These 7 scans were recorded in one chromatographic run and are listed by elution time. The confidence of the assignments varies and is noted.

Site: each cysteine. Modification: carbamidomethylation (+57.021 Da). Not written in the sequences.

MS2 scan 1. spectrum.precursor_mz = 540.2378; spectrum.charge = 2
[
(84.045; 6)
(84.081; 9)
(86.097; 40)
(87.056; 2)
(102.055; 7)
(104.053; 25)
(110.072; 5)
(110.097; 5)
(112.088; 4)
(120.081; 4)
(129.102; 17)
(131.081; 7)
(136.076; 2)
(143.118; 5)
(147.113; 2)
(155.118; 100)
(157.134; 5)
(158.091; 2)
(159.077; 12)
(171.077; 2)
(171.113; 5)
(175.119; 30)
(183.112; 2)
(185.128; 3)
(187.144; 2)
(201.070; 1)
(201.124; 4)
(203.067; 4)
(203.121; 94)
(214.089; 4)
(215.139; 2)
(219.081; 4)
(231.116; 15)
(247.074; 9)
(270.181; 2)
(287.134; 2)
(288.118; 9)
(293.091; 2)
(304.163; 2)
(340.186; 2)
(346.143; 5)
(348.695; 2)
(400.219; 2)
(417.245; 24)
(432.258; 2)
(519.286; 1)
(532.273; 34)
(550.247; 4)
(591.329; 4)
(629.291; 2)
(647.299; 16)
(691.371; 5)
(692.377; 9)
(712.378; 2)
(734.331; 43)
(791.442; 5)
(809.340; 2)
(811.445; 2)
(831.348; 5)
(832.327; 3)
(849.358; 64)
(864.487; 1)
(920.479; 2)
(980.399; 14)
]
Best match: VMDSN[Deamidated]DLER
Posterior probability: 99%
Protein: Large ribosomal subunit assembly factor BipA (typA, Q1D6Z7)
Protein's organism: Myxococcus xanthus
Peak annotations: 84.045 [imm. E-H2O] | 86.097 [imm. L/I] | 102.055 [imm. E] | 104.053 [imm. M] | 112.088 [imm. R-NH3] | 158.091 [y1-NH3] | 175.119 [y1] | 203.067 [internal DS] | 203.121 [a2] | 219.081 [internal MD-CO] | 231.116 [b2] | 247.074 [internal MD] | 287.134 [y2-NH3] | 304.163 [y2] | 346.143 [b3] | 400.219 [y3-NH3] | 417.245 [y3] | 532.273 [y4] | 629.291 [y5-H2O] | 647.299 [y5] | 734.331 [y6] | 831.348 [y7-H2O] | 832.327 [y7-NH3] | 849.358 [y7] | 980.399 [y8]

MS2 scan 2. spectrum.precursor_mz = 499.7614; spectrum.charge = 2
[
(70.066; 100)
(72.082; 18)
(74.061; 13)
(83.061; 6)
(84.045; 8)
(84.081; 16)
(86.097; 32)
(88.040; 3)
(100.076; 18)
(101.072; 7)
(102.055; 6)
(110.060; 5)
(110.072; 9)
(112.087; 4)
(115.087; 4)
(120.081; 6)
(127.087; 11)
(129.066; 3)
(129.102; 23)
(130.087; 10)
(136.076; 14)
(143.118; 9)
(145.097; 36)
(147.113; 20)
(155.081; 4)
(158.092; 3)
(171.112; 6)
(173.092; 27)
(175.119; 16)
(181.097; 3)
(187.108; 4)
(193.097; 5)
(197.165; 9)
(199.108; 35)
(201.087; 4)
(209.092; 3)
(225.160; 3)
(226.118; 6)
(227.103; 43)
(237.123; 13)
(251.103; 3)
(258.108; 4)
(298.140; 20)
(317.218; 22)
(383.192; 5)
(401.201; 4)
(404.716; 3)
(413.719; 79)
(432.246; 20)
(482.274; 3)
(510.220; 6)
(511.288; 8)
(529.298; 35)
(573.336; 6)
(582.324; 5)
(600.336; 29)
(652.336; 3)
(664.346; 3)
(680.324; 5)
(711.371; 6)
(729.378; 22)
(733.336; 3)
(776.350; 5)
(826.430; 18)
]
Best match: ATPEAPN[Deamidated]GLK
Posterior probability: 99%
Protein: Non-haem dioxygenase N-terminal domain-containing protein (MXAN_3878, Q1D5L5)
Protein's organism: Myxococcus xanthus
Peak annotations: 70.066 [imm. P] | 74.061 [imm. T] | 84.045 [imm. E-H2O] | 84.081 [imm. K-NH3] | 86.097 [imm. L/I] | 102.055 [imm. E] | 129.102 [y1-H2O] | 130.087 [y1-NH3] | 143.118 [internal GL-CO] | 145.097 [a2] | 147.113 [y1] | 155.081 [b2-H2O] | 171.112 [internal GL] | 173.092 [b2] | 181.097 [internal TP-H2O] | 199.108 [internal TP] | 201.087 [internal EA] | 209.092 [internal PE-H2O] | 227.103 [internal PE] | 298.140 [internal PEA] | 317.218 [y3] | 383.192 [internal PN[Deamidated]GL] | 404.716 [y8-H2O^2+] | 413.719 [y8^2+] | 432.246 [y4] | 510.220 [internal PEAPN[Deamidated]] | 529.298 [y5] | 600.336 [y6] | 711.371 [y7-H2O] | 729.378 [y7] | 826.430 [y8]

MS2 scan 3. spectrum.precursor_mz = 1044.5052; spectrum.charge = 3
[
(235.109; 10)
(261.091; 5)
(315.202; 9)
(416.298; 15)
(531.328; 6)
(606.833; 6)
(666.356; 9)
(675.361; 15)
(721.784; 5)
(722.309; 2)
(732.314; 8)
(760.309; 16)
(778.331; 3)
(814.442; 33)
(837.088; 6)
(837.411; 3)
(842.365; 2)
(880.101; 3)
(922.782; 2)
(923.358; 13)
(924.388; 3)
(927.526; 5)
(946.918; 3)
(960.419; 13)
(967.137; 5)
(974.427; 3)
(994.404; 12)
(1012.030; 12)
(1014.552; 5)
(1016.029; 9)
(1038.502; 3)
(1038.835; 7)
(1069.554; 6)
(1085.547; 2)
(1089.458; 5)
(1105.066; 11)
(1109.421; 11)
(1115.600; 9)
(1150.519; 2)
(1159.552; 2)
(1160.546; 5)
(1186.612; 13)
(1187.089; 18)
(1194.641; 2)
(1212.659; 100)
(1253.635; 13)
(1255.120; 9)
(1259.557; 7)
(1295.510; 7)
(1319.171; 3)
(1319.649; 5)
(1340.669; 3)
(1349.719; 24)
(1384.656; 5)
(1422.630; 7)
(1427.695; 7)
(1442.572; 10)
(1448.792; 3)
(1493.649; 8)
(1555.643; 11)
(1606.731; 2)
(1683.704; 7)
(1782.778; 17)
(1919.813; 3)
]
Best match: AYMEGAHYAN[Deamidated]GEFIQVHPTSIPGEDKLR
Posterior probability: 99%
Protein: succinate dehydrogenase (sdhA, Q1D6J1)
Protein's organism: Myxococcus xanthus
Peak annotations: 235.109 [b2] | 261.091 [internal ME] | 416.298 [y3] | 531.328 [y4] | 606.833 [y11^2+] | 666.356 [y12-H2O^2+] | 675.361 [y12^2+] | 721.784 [b13^2+] | 732.314 [a7] | 760.309 [b7] | 778.331 [b14^2+] | 814.442 [y7] | 842.365 [b15^2+] | 922.782 [y25^3+] | 923.358 [b8] | 927.526 [y8] | 960.419 [b17^2+] | 994.404 [b9] | 1012.030 [y18^2+] | 1014.552 [y9] | 1038.502 [p-H2O^3+] | 1038.835 [p-NH3^3+] | 1069.554 [y19^2+] | 1105.066 [y20^2+] | 1109.421 [b10] | 1115.600 [y10] | 1150.519 [b21-H2O^2+] | 1159.552 [b21^2+] | 1186.612 [y21^2+] | 1194.641 [y11-H2O] | 1212.659 [y11] | 1255.120 [y22^2+] | 1295.510 [b12] | 1319.171 [y24^2+] | 1349.719 [y12] | 1422.630 [b26^2+] | 1442.572 [b13] | 1448.792 [y13] | 1555.643 [b14] | 1683.704 [b15] | 1782.778 [b16] | 1919.813 [b17]

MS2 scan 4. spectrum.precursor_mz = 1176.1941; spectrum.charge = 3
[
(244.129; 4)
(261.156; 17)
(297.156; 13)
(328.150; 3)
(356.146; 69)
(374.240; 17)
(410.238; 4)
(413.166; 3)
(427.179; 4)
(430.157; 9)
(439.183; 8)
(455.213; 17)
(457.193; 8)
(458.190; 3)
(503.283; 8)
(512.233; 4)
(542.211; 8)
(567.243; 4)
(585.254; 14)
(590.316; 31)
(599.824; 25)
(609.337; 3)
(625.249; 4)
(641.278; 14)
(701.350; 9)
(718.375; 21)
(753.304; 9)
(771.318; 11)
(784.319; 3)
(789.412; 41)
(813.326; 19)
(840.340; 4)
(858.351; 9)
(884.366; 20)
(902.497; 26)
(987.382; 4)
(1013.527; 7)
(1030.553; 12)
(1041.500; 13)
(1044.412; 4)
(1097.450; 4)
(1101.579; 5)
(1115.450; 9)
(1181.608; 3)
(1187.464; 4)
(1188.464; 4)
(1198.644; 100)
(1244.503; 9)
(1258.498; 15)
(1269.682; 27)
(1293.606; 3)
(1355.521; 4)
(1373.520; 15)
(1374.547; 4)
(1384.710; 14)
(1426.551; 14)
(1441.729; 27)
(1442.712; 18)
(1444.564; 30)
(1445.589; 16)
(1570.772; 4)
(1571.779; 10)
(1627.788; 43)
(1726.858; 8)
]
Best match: DAPEETQSEGAEEAPEEVGEGDAPAQLAQSELNK with an M+1 precursor
Posterior probability: 99%
Protein: RNA polymerase sigma factor RpoD (rpoD, P17531)
Protein's organism: Myxococcus xanthus
Peak annotations: 244.129 [y2-NH3] | 261.156 [y2] | 297.156 [internal PAQ] | 356.146 [internal PEE] | 374.240 [y3] | 410.238 [internal PAQL] | 413.166 [b4] | 455.213 [internal PEEV] | 457.193 [internal PEET] | 503.283 [y4] | 512.233 [internal PEEVG] | 542.211 [b5] | 585.254 [internal PEETQ] | 590.316 [y5] | 599.824 [y11^2+] | 609.337 [internal PAQLAQ] | 625.249 [b6-H2O] | 641.278 [internal PEEVGE] | 701.350 [y6-NH3] | 718.375 [y6] | 753.304 [b7-H2O] | 771.318 [b7] | 789.412 [y7] | 840.340 [b8-H2O] | 858.351 [b8] | 902.497 [y8] | 987.382 [b9] | 1013.527 [y9-NH3] | 1030.553 [y9] | 1041.500 [y20^2+] | 1044.412 [b10] | 1097.450 [b11-H2O] | 1101.579 [y10] | 1115.450 [b11] | 1181.608 [y11-NH3] | 1198.644 [y11] | 1244.503 [b12] | 1269.682 [y12] | 1355.521 [b13-H2O] | 1373.520 [b13] | 1384.710 [y13] | 1426.551 [b14-H2O] | 1441.729 [y14] | 1444.564 [b14] | 1570.772 [y15] | 1571.779 [y15 M+1] | 1627.788 [y16] | 1726.858 [y17]

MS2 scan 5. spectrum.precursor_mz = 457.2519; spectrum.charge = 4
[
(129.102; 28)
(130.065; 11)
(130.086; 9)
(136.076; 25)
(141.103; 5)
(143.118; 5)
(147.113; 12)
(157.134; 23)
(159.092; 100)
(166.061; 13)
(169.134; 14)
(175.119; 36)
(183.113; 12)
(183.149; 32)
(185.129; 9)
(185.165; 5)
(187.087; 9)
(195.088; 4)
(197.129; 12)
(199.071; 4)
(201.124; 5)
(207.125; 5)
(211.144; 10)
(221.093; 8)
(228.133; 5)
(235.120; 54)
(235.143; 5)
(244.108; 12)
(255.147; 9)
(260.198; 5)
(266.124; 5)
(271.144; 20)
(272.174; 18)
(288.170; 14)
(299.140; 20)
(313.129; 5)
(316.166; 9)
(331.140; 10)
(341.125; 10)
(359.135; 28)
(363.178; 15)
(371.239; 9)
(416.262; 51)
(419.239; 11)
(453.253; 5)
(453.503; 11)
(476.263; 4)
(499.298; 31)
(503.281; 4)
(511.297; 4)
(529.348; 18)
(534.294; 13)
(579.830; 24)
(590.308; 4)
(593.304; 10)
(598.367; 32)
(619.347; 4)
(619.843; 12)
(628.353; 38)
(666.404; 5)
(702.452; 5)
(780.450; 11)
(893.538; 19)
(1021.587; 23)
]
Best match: VN[Deamidated]GWLPHQINHLGLAR
Posterior probability: 90%
Protein: Branched chain amino acid ABC transporter, ATP-binding protein (livG, Q1CXU4)
Protein's organism: Myxococcus xanthus
Peak annotations: 159.092 [imm. W] | 175.119 [y1] | 359.135 [internal N[Deamidated]GW] | 363.178 [internal PHQ] | 416.262 [y4] | 419.239 [y11^3+] | 476.263 [internal LPHQ] | 511.297 [y9^2+] | 529.348 [y5] | 579.830 [y10^2+] | 590.308 [internal PHQIN] | 619.843 [y11-NH3^2+] | 628.353 [y11^2+] | 666.404 [y6] | 780.450 [y7] | 893.538 [y8] | 1021.587 [y9]

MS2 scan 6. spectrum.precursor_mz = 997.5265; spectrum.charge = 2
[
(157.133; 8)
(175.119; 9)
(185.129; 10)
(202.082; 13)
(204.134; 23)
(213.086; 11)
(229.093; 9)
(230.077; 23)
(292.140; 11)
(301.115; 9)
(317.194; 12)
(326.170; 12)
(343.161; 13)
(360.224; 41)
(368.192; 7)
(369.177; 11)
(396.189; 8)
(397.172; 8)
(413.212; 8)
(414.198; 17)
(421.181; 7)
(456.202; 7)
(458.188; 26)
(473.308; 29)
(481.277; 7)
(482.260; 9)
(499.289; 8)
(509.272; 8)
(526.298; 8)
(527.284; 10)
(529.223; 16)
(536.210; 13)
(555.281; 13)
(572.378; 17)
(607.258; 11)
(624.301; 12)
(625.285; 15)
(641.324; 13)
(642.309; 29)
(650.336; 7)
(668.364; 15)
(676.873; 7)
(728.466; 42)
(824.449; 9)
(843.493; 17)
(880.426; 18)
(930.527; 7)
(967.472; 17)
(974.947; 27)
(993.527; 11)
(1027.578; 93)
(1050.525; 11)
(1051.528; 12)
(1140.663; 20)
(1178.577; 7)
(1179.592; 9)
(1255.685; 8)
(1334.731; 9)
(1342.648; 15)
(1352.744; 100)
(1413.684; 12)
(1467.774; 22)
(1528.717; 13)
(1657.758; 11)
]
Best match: LAN[Deamidated]NLDPDLPSDGVVIGVGK
Posterior probability: 50%
Next best: LANN[Deamidated]LDPDLPSDGVVIGVGK (confidence 50%)
Protein: Carboxyl transferase domain protein (MXAN_3759, Q1D5Y2)
Protein's organism: Myxococcus xanthus
Peak annotations (first sequence): 157.133 [a2] | 185.129 [b2] | 202.082 [internal N[Deamidated]N-CO] | 204.134 [y2] | 213.086 [internal DP] | 230.077 [internal N[Deamidated]N] | 301.115 [internal AN[Deamidated]N] | 326.170 [internal LDP] | 343.161 [internal N[Deamidated]NL] | 360.224 [y4] | 396.189 [b4-H2O] | 397.172 [b4-NH3] | 414.198 [b4] | 458.188 [internal N[Deamidated]NLD] | 473.308 [y5] | 499.289 [a5] | 509.272 [b5-H2O] | 527.284 [b5] | 555.281 [internal PSDGVV] | 572.378 [y6] | 624.301 [b6-H2O] | 625.285 [b6-NH3] | 642.309 [b6] | 668.364 [y14-NH3^2+] | 676.873 [y14^2+] | 728.466 [y8] | 843.493 [y9] | 930.527 [y10] | 967.472 [b9] | 1027.578 [y11] | 1140.663 [y12] | 1255.685 [y13] | 1334.731 [y14-H2O] | 1352.744 [y14] | 1467.774 [y15]

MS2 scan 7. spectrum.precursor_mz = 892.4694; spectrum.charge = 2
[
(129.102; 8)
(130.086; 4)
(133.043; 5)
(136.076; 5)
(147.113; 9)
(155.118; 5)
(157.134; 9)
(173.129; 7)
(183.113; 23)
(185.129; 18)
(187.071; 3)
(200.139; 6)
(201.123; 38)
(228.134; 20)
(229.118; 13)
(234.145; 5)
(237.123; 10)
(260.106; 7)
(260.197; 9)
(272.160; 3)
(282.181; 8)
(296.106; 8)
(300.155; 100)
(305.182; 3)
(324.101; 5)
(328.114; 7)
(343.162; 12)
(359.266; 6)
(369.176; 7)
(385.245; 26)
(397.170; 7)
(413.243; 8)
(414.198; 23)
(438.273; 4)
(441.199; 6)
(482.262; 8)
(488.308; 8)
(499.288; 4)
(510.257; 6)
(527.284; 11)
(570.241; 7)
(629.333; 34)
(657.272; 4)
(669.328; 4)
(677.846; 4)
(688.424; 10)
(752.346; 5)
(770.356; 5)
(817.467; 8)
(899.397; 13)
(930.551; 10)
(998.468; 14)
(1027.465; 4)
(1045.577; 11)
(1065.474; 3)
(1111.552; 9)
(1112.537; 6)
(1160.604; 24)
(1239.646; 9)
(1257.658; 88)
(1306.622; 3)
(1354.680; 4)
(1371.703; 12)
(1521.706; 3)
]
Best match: IADINPN[Deamidated]DIESIEVLK
Posterior probability: 99%
Protein: TonB-dependent receptor (MXAN_4746, Q1D365)
Protein's organism: Myxococcus xanthus
Peak annotations: 129.102 [y1-H2O] | 130.086 [y1-NH3] | 147.113 [y1] | 157.134 [a2] | 173.129 [internal SI-CO] | 183.113 [internal SI-H2O] | 185.129 [b2] | 187.071 [internal AD] | 200.139 [internal IN-CO] | 201.123 [internal SI] | 228.134 [internal IN] | 229.118 [internal DI] | 260.197 [y2] | 272.160 [a3] | 300.155 [b3] | 328.114 [internal PN[Deamidated]D] | 343.162 [internal DIN] | 359.266 [y3] | 385.245 [a4] | 413.243 [b4] | 414.198 [internal ADIN] | 441.199 [internal PN[Deamidated]DI] | 488.308 [y4] | 499.288 [a5] | 510.257 [b5-NH3] | 527.284 [b5] | 570.241 [internal PN[Deamidated]DIE] | 629.333 [y11^2+] | 657.272 [internal PN[Deamidated]DIES] | 677.846 [y12-NH3^2+] | 688.424 [y6] | 817.467 [y7] | 930.551 [y8] | 1045.577 [y9] | 1160.604 [y10] | 1239.646 [y11-H2O] | 1257.658 [y11] | 1354.680 [y12-NH3] | 1371.703 [y12]

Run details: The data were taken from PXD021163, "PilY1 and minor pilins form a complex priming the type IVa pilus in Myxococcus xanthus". Sampled organism(s): Myxococcus xanthus DK 1622. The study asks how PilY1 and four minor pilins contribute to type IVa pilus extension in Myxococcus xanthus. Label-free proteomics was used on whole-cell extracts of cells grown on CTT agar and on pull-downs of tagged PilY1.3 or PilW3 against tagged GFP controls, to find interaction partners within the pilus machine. The sample: strain: DK1622 derivative. Digestion of the proteins employed trypsin. Run on Q Exactive.